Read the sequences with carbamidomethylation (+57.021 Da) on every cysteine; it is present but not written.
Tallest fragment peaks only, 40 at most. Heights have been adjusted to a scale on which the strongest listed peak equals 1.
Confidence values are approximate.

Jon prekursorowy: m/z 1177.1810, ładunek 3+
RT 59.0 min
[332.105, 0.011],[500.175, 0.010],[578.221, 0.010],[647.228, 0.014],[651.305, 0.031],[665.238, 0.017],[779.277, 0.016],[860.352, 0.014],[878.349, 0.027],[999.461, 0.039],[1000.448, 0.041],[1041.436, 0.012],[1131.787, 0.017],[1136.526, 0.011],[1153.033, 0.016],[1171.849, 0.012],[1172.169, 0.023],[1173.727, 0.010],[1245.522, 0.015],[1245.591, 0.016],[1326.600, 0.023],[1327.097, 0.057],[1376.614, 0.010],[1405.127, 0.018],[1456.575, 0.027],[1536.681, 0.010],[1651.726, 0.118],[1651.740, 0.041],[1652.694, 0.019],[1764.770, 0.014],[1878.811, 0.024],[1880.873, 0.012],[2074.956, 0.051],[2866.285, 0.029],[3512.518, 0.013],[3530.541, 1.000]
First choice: SDEEGFGGVYGQNDPVLNPGTEMHPNHPEYDK [probable]
Modifications: none; Mass error: +1.3 ppm; Cleavages seen: 11 of 31; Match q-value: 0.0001; Measured neutral mass: 3528.521 Da
Ion assignments: 1651.73 y14, 1327.10 y23++ isotope, 2074.96 y18, 999.46 y8, 651.31 y5, 878.35 b9, 1878.81 b18, 1326.60 y23++, 665.24 b6, 779.28 b8, 647.23 b6-H2O, 860.35 b9-H2O, 1764.77 b17, 1041.44 b10, 332.11 b3, 1136.53 y9, 1536.68 y13-H2O

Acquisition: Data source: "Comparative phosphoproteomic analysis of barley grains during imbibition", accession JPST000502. Sample details: organism: Hordeum vulgare; strain: Golden Promise; material: embryo; extract: phosphopeptide enrichment (HAMMOC, titania). Proteins were digested with trypsin. Acquisition was done on TripleTOF 5600.